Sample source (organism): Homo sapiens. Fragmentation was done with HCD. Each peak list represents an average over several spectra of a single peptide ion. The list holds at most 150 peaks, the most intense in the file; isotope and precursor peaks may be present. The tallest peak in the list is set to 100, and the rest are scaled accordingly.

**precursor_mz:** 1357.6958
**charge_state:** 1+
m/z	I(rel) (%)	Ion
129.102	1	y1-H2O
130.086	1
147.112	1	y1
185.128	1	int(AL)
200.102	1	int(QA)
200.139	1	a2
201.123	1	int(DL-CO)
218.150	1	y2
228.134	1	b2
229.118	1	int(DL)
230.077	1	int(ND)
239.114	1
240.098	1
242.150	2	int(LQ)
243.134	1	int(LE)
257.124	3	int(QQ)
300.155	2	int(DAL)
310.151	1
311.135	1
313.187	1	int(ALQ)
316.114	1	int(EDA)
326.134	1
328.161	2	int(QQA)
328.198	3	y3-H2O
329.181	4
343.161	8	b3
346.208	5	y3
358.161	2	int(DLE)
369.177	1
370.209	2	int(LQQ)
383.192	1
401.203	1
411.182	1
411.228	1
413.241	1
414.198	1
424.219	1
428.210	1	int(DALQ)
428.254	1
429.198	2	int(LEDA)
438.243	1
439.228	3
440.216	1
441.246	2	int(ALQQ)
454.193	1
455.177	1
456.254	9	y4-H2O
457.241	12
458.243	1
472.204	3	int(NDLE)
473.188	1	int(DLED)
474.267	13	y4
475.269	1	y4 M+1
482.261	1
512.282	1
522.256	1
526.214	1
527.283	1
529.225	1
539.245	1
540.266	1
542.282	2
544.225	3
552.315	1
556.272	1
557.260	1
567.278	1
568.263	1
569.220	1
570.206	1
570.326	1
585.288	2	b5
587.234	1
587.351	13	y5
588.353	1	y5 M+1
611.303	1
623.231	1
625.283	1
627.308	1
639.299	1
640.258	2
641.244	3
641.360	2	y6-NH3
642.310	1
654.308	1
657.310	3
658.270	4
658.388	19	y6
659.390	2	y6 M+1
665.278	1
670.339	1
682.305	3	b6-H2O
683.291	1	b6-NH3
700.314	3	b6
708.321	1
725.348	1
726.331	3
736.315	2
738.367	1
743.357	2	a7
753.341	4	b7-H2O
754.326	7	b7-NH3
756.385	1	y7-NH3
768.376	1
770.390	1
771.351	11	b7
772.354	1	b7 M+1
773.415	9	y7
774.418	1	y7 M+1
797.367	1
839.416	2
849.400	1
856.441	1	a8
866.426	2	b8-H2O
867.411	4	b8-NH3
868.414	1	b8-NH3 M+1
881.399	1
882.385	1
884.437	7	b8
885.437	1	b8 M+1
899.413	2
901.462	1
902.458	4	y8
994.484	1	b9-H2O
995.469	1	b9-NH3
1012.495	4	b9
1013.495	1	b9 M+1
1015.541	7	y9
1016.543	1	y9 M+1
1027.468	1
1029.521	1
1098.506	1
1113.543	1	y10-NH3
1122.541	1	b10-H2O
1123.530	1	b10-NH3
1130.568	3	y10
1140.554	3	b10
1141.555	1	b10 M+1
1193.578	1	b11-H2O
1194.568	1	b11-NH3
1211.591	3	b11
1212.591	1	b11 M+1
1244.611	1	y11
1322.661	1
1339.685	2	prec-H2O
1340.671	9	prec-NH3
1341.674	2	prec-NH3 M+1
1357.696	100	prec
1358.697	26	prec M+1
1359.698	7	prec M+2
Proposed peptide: LNDLEDALQQAK
ID confidence: near certain
Chemical formula: C57H96N16O22 | Calculated monoisotopic mass: 1356.6885 Da | Explained intensity: 80% | Backbone bonds with an ion: 11 of 11 | Protein match: Keratin, type II cytoskeletal 1 (KRT1, P04264)